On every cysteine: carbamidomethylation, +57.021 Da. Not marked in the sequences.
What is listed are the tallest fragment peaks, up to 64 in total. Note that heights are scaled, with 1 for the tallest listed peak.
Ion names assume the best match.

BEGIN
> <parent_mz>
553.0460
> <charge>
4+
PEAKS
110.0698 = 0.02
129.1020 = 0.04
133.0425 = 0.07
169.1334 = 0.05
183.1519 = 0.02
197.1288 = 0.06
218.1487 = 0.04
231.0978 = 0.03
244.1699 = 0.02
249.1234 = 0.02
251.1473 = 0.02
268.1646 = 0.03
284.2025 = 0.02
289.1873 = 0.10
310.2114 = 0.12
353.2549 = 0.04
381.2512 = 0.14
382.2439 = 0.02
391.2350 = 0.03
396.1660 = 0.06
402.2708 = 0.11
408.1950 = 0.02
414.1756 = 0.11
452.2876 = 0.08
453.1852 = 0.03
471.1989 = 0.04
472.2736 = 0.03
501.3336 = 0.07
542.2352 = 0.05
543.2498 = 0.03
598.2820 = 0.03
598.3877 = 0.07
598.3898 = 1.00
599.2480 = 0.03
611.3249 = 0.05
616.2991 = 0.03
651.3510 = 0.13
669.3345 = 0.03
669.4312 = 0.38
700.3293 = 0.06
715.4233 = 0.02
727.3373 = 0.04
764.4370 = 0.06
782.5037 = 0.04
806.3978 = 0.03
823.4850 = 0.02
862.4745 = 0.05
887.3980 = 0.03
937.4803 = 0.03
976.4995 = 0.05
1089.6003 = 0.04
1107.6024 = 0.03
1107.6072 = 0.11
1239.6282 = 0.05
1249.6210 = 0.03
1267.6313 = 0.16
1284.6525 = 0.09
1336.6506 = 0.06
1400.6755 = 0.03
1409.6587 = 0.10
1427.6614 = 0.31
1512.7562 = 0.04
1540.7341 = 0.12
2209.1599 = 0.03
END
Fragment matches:
* 218.1487 = y2 +AK
* 289.1873 = y3 +A
* 402.2708 = y4 +L
* 501.3336 = y5 +V
* 598.3898 = y6 +P
* 669.4312 = y7 +A
* 782.5037 = y8 +I
* 414.1756 = b3 +EFH
* 471.1989 = b4 +G
* 542.2352 = b5 +A
* 599.2480 = b6 +G
* 937.4803 = b9 +KPI
* 1107.6024 = b11 +GL
* 1267.6313 = b12 +C
* 1427.6614 = b13 +C
* 1540.7341 = b14 +I
* 806.3978 = b15²⁺ +A
* 129.1020 = y1-H2O
* 396.1660 = b3-H2O
* 453.1852 = b4-H2O
* 976.4995 = b10-H2O
* 1089.6003 = b11-H2O
* 1249.6210 = b12-H2O
* 1409.6587 = b13-H2O
* 249.1234 = a2
* 1239.6282 = a12
* 2209.1599 = prec
* 169.1334 = PV-CO internal
* 197.1288 = PV internal
* 268.1646 = PIG internal
* 310.2114 = PVL internal
* 381.2512 = PIGL internal
* 452.2876 = PVLAA internal
* 110.0698 = Imm-H
* 133.0425 = Imm-C(cam)
Matches:
- EFHGAGKPIGLCCIAPVLAAK (confident, 99%)
Chemical formula: C99H161N27O26S2; Matched intensity: 75%; Bond coverage: 14 of 20; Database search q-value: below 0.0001; Measured neutral mass: 2208.155 Da

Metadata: Taxon: Sus scrofa domesticus. Sample details: material: spermatozoa. Protease for the digest: trypsin. Data were collected on TripleTOF 5600.